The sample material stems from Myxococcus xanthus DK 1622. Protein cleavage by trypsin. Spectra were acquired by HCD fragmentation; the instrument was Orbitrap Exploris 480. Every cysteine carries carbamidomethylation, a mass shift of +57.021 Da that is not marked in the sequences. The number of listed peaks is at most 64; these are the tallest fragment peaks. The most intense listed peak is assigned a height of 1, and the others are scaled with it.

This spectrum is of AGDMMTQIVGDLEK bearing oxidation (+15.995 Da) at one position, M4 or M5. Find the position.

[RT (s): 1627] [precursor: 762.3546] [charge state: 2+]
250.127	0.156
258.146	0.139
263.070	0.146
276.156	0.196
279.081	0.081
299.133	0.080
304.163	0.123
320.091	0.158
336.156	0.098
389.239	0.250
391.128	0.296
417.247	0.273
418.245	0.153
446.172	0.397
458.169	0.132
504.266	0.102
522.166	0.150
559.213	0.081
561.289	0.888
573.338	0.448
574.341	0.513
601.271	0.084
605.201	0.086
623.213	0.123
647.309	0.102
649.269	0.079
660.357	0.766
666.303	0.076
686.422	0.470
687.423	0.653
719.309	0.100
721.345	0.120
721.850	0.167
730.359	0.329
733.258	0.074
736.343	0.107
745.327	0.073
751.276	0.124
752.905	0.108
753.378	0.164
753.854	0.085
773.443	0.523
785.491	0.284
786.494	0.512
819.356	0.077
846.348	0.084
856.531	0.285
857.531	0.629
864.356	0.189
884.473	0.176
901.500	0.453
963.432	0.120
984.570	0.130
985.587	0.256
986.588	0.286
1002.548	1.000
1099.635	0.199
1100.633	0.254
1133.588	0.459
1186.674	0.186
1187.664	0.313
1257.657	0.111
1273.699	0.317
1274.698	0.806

Modification at M4 explains b4 at 391.128 and y10 at 1133.588; modification at M5 does not. Site = M4; peptide = AGDM(ox)MTQIVGDLEK.

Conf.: almost certain, 99%
Marked peaks: 258.15 y2-H2O; 276.16 y2; 320.09 GDM(ox) internal; 389.24 y3; 391.13 b4; 458.17 b5-CH4SO; 504.27 y4; 522.17 b5; 561.29 y5; 605.20 b6-H2O; 623.21 b6; 660.36 y6; 730.36 precursor-CH4SO 2+; 733.26 b7-H2O; 751.28 b7; 773.44 y7; 846.35 b8-H2O; 864.36 b8; 884.47 y8-NH3; 901.50 y8; 963.43 b9; 1002.55 y9; 1133.59 y10
Another precursor seems to contribute: TFSSNQAVLGVIER (2+), giving 304.16 y2; 336.16 b3; 417.25 y3; 573.34 y5; 686.42 y6; 785.49 y7; 856.53 y8